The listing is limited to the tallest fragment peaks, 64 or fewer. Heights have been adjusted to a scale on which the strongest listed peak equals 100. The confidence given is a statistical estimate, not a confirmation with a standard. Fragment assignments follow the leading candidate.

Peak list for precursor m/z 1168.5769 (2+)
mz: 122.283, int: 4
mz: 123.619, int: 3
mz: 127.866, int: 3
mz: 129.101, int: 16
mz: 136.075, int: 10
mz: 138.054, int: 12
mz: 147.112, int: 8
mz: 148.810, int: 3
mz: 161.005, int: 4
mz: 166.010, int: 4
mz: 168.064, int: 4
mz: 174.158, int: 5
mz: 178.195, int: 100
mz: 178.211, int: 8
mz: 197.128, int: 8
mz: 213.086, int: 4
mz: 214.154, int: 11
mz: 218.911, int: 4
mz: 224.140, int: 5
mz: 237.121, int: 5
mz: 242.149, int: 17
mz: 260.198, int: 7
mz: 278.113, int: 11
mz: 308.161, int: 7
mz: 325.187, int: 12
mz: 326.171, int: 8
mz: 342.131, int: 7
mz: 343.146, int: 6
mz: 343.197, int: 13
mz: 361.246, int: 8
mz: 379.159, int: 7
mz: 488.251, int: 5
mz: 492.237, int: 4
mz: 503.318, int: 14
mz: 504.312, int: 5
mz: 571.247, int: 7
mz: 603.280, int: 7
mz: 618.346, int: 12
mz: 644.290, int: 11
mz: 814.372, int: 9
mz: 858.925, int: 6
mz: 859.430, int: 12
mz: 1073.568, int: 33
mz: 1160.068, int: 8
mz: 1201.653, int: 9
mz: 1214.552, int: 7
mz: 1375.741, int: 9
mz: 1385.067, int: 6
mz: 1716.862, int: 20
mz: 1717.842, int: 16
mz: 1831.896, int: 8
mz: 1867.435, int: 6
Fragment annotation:
147.11	y1
260.20	y2
361.25	y3
503.32	y5
618.35	y6
1073.57	y10
1201.65	y11
1375.74	y13
1716.86	y16
858.93	y16^2
242.15	b2
343.20	b3
129.10	y1-H2O
224.14	b2-H2O
325.19	b3-H2O
326.17	b3-NH3
488.25	b4-H2O
603.28	b5-NH3
814.37	b7-H2O
214.15	a2
1160.07	precursor-NH3^2
213.09	internal PD
278.11	internal YN
342.13	internal PDE
379.16	internal TYN
644.29	internal PDESSK
136.08	imm. Y
859.43	y16^2 iso1
Sequences that fit: {"QLTYNPDESSKPNMIDAATLK": "firm"}
Monoisotopic mass: 2335.1366 Da; Error: +1.1 ppm; Explained intensity: 55%; Cleavages seen: 11 of 20; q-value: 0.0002; Species: Homo sapiens; Residues whose order the peaks leave open: Q1-L2, Y4-N5, P6-E8, P12-I15

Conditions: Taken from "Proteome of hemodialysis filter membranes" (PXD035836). The sample was obtained from Homo sapiens. Experimental condition: material: hemodialysis membrane eluate; clinical group: end stage renal disease; treatment: hemodialysis; extract: chaotropic buffer elution; method: Orbitrap Fusion Lumos. The protease here was trypsin. Fragmentation was carried out by HCD.